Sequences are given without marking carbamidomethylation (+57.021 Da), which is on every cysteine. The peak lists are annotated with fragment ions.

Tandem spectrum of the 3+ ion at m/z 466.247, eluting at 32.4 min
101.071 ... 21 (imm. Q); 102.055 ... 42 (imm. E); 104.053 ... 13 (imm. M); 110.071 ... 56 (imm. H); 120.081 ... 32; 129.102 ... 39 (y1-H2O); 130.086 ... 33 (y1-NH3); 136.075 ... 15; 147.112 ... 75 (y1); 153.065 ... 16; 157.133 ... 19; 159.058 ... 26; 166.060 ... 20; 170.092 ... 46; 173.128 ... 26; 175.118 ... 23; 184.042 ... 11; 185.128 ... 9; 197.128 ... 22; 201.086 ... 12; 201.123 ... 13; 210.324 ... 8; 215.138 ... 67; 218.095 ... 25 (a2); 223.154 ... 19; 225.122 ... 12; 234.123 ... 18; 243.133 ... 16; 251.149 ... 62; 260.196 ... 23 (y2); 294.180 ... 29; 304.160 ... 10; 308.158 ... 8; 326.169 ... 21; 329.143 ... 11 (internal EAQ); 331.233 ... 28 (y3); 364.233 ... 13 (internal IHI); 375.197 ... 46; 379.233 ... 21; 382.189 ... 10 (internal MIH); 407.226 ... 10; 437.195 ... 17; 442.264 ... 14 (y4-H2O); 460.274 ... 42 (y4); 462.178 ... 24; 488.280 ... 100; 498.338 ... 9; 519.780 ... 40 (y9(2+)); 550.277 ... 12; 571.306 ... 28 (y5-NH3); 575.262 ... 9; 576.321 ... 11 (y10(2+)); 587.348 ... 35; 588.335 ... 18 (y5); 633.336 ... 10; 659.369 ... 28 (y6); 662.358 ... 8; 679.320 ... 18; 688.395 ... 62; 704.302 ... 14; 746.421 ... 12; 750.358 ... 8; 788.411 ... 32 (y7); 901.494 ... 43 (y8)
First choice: NMIHIEAQEAIK
Conf.: 99%
Modifications: none; Matched intensity: 40%; Protein: PDZ and LIM domain protein 5-like isoform X1 (LOC116308055, A0A6P8J2Q6); Protein positions: 64-75; Precursor neutral mass: 1395.719 Da
Probably co-isolated: ELTVLAER/2 at m/z 465.77, with y1 175.118, b2 243.133, y2 304.160, y3 375.197, y4 488.280, y5 587.348, y6 688.395

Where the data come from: The material is from Actinia fragacea. Sample details: extract: SDT buffer protein extract, trypsin digest. Digestion protease: trypsin. Acquisition instrument: Q Exactive HF.